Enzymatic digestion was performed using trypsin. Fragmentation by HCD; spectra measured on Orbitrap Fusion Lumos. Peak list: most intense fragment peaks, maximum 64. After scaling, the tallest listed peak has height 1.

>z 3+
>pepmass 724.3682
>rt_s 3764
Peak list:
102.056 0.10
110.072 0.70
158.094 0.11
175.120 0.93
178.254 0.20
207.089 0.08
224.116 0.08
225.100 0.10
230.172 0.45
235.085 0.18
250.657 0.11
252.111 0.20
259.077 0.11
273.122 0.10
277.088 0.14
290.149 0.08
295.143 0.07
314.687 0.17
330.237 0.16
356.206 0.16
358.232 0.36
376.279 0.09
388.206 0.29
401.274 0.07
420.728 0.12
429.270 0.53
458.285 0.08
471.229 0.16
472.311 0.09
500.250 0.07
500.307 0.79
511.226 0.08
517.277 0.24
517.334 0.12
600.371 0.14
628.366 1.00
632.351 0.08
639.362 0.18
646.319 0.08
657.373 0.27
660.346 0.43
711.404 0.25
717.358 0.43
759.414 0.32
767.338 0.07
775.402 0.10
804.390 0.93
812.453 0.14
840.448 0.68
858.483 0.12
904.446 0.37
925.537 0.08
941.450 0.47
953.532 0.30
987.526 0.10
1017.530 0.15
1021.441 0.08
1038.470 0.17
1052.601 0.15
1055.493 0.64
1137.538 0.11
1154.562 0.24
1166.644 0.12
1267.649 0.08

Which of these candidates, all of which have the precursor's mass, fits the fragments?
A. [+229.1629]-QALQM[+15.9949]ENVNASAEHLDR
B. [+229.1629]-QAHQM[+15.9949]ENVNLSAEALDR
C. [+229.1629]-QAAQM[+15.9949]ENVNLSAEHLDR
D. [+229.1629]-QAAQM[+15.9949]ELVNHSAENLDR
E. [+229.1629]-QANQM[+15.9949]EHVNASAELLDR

It is D, [+229.1629]-QAAQM[+15.9949]ELVNHSAENLDR. Matches among the b and y ions: 4 for A, 4 for B, 9 for C, 18 for D and 4 for E.

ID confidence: very strong
Marked peaks: 102.056 (immonium E); 110.072 (immonium H); 158.094 (y1-NH3+); 175.120 (y1+); 207.089 (int(HS-H2O)); 224.116 (int(NH-CO)); 225.100 (int(HS)); 230.172 (intact tag); 252.111 (int(NH)); 259.077 (int(M[+15.9949]E-H2O)); 273.122 (y2-NH3+); 277.088 (int(M[+15.9949]E)); 290.149 (y2+); 330.237 (a1+); 358.232 (b1+); 401.274 (a2+); 429.270 (b2+); 471.229 (y8++); 472.311 (a3+); 500.250 (y4-NH3+); 500.307 (b3+); 517.277 (y4+); 600.371 (a4+); 628.366 (b4+); 646.319 (y5+); 711.404 (b5-CH4SO+); 717.358 (y6+); 775.402 (b5+); 804.390 (y7+); 840.448 (b6-CH4SO+); 904.446 (b6+); 941.450 (y8+); 953.532 (b7-CH4SO+); 1017.530 (b7+); 1038.470 (y9-NH3+); 1052.601 (b8-CH4SO+); 1055.493 (y9+); 1137.538 (y10-NH3+); 1154.562 (y10+); 1166.644 (b9-CH4SO+); 1267.649 (y11+)